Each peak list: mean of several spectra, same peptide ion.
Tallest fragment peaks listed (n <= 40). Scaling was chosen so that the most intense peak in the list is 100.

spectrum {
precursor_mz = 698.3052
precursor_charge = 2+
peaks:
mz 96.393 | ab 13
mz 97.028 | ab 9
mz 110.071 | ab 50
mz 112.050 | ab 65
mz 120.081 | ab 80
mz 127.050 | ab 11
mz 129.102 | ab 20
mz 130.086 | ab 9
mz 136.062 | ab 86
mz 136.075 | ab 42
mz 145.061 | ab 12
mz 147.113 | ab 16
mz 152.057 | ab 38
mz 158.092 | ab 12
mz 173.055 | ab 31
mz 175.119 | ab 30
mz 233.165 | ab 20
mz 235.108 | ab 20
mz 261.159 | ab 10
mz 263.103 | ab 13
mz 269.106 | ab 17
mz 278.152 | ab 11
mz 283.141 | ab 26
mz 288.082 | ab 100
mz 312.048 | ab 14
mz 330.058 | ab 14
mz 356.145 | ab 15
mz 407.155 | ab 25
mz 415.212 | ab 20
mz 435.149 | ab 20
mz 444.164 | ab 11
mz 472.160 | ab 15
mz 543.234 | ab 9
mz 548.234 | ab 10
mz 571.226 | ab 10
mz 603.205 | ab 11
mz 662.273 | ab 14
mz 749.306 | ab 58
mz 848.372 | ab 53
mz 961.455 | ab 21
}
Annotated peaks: 288.082 [b3], 120.081 [F immonium], 749.306 [y6], 848.372 [y7], 110.071 [H immonium], 173.055 [b2], 407.155 [a4], 961.455 [y8], 129.102 [y1-18], 233.165 [FL-28 internal], 435.149 [b4], 235.108 [DF-28 internal], 415.212 [y3], 269.106 [HM internal], 147.113 [y1], 472.160 [SSC[Carbamidomethyl]H internal], 662.273 [y5], 263.103 [DF internal], 145.061 [a2], 278.152 [y2], 548.234 [b5], 261.159 [FL internal], 130.086 [y1-17]
Rank 1: N[Deamidated]GDFLVSSC[Carbamidomethyl]HMK (99%)
Chemical formula: C58H90N16O20S2
Monoisotopic mass: 1394.5959 Da
Share of listed intensity explained: 61%
Bond coverage: 9 of 11
Order taken from the database: N1-G2, S8-C9

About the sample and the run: The sample originates from Escherichia coli. The data were collected using HCD fragmentation.